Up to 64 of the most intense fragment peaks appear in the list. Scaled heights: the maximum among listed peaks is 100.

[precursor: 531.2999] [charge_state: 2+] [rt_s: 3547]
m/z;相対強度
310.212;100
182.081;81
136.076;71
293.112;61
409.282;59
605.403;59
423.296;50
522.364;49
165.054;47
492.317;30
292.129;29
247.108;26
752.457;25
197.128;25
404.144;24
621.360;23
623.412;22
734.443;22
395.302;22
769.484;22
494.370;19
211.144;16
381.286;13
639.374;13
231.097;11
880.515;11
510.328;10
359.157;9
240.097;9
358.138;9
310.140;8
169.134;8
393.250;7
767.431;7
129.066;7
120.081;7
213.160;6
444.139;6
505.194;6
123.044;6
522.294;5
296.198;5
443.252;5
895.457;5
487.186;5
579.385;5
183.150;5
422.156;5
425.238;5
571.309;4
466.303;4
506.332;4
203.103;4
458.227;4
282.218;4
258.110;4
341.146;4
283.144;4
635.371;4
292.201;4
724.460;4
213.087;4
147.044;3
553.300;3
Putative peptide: IPVIVTEQY, secure, 98%
Molecular formula: C50H80N10O15 | Theoretical neutral mass: 1060.5805 Da | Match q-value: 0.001 | Source protein: Isochorismatase domain-containing protein 1 (ISOC1, Q96CN7) | Residues: 152-160 | Observed mass: 1060.585 Da | Stretches of unproven order: I1-P2
Annotated peaks:
136.08 Y immonium
169.13 int PV-28
182.08 y1
183.15 a2
197.13 int PV
203.10 int TE-28
211.14 b2
213.09 int TE-18
213.16 int VI
231.10 int TE
240.10 int EQ-18
258.11 int EQ
282.22 a3
292.13 y2-18
292.20 b3-18
293.11 y2-17
310.14 y2
310.21 b3
341.15 int TEQ-18
359.16 int TEQ
395.30 a4
409.28 int PVIV
422.16 y3-17
423.30 b4
443.25 int IVTE
458.23 int VTEQ
494.37 a5
510.33 int PVIVT
522.29 precursor-18^2+
522.36 b5
605.40 b6-18
623.41 b6
639.37 int PVIVTE
724.46 a7
734.44 b7-18
752.46 b7
880.52 b8

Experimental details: The analysed material came from Homo sapiens. Recorded for this sample: strain: C1R.B*35:01; material: B-lymphoblastoid cells; genotype: transfected with HLA-B*35:01; treatment: uninfected; extract: HLA class I peptides immunopurified with W6/32 antibody; fraction: pool 9. Prep note: protease digestion skipped. The experiment used Q Exactive as its mass spectrometer.